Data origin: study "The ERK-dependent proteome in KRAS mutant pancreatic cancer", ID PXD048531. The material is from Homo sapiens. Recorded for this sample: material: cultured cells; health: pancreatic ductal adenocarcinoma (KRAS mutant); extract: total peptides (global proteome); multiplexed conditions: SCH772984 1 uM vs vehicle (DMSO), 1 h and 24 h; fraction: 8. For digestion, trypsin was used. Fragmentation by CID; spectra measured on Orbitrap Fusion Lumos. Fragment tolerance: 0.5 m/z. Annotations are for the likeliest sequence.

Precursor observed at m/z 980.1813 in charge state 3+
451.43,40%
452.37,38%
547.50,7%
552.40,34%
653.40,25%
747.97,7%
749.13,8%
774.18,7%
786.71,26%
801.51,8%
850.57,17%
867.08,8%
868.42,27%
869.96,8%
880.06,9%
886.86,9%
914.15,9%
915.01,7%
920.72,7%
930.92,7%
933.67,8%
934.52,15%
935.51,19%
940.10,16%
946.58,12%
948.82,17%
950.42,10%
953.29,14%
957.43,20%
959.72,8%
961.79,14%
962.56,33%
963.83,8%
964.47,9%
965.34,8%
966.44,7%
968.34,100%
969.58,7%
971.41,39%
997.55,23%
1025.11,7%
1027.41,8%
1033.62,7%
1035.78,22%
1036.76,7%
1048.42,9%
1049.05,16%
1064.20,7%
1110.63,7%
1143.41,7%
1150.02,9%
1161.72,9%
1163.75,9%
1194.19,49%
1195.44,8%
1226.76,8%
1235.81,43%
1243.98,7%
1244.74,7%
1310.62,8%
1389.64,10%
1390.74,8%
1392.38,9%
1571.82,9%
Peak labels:
  451.43 y(1) +K[TMTpro]
  552.40 y(2) +T
  653.40 y(3) +T
  868.42 y(5) +SQ
  997.55 y(6) +E
  1110.63 y(7) +L
  1195.44 y(18)++
  935.51 b(6)
  1048.42 b(7) +L
  1163.75 b(8) +D
  1310.62 b(9) +F
  1571.82 b(11) +NF
  786.71 b(11)++
  971.41 b(14)++ +EQL
  1194.19 b(18)++
  850.57 y(5)-H2O
  749.13 y(10)-H2O++
  962.56 b(14)-H2O++
  1235.81 b(19)-H2O++
Proposed sequence: [TMTpro]-FPSEGLLDFNFEQLESQTTK[TMTpro]
Probability: 99%
Could also be: none found
Intensity explained: 44%
Backbone bonds with an ion: 12 of 19
Source protein: Zinc finger protein 106 (ZNF106, Q9H2Y7)
Location: 306-325
Precursor neutral mass: 2937.522 Da